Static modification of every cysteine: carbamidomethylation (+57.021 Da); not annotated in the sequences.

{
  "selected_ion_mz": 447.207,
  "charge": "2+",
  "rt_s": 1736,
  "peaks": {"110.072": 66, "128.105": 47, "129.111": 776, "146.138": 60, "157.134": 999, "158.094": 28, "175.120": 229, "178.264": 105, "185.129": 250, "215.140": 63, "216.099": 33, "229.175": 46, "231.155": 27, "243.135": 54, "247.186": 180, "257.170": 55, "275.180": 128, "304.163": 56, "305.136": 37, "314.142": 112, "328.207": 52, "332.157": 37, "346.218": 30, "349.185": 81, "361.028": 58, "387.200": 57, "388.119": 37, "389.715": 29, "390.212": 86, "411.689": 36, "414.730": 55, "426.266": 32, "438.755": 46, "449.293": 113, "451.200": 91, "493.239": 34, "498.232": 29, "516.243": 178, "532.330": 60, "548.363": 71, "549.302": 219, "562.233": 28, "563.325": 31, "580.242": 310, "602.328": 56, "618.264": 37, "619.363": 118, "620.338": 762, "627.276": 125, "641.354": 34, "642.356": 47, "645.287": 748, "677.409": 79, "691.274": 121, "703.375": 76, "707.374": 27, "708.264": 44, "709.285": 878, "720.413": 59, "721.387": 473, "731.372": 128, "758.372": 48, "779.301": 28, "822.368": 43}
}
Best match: ALEEM[Oxidation]ER
Conf.: very high
PTMs: oxidation on M5
Theoretical neutral mass: 892.3960 Da
Share of listed intensity explained: 45%
Bond coverage: 6 of 6
Protein's organism: Rhizobium etli
Neutral mass: 892.399 Da
Order not fixed by the main ion series: none
Fragment matches: y1 at 175.120 | y2 at 304.163 | y3 at 451.200 | y4 at 580.242 | y5 at 709.285 | y6 at 822.368 | y6++ at 411.689 | b2 at 185.129 | y1-NH3 at 158.094 | y3-CH4SO at 387.200 | y4-CH4SO at 516.243 | y4-H2O at 562.233 | y5-CH4SO at 645.287 | y5-H2O at 691.274 | y6-CH4SO at 758.372 | a2 at 157.134

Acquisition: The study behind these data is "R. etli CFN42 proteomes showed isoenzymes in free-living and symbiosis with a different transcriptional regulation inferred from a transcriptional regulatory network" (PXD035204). The sample was sourced from Rhizobium etli CFN 42. Sample conditions: strain: CFN42; material: bacteroids from root nodules; setting: symbiosis with Phaseolus vulgaris; time: 18 days post-inoculation. The digest was prepared with trypsin. The instrument in this experiment was LTQ; ions were fragmented by HCD.